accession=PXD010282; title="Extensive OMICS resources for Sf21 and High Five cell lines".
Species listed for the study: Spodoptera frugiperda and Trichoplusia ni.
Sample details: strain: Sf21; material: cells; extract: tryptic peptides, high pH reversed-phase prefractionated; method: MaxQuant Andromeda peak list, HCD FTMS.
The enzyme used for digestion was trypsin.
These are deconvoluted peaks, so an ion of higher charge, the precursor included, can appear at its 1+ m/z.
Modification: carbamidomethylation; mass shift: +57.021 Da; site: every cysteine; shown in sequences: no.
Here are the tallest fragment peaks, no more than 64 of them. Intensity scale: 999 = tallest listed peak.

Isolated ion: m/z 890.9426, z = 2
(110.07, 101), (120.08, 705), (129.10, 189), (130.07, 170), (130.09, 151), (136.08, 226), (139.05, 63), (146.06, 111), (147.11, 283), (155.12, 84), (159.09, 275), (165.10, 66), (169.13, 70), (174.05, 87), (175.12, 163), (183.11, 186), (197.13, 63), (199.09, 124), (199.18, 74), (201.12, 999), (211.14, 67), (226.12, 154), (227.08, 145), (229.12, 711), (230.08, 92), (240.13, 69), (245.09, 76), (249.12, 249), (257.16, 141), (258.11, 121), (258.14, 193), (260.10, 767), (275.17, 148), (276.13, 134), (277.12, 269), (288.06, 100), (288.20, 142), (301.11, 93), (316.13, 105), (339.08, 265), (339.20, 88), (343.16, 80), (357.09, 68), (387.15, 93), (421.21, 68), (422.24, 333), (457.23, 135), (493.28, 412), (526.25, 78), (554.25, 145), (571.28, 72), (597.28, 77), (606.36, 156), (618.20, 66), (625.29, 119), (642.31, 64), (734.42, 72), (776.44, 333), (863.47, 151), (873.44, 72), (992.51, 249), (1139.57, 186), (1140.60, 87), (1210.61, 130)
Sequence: N[Deamidated]LLDNAFEEQIAFQK 98%
Modifications: deamidation on N1; Chemical formula: C80H121N19O27; Calculated mass: 1779.8679 Da; Precursor error: +1.5 ppm; Source protein: DNA replication licensing factor MCM3 (LOC118269633, A0A2H1WWS3); Location: 62-76
Fragment matches: imm F (120.08) | y1-H2O (129.10) | y1-NH3 (130.09) | y1 (147.11) | a2 (201.12) | b2 (229.12) | int DN (230.08) | int FE-CO (249.12) | y2-H2O (257.16) | int EQ (258.11) | y2-NH3 (258.14) | y2 (275.17) | int FQ (276.13) | int FE (277.12) | int DNA (301.11) | int LDN (343.16) | int EEQ (387.15) | y3 (422.24) | b4 (457.23) | y4 (493.28) | b5-NH3 (554.25) | y5 (606.36) | b6-NH3 (625.29) | b6 (642.31) | y6 (734.42) | y7 (863.47) | y8 (992.51) | y9 (1139.57) | y10 (1210.61)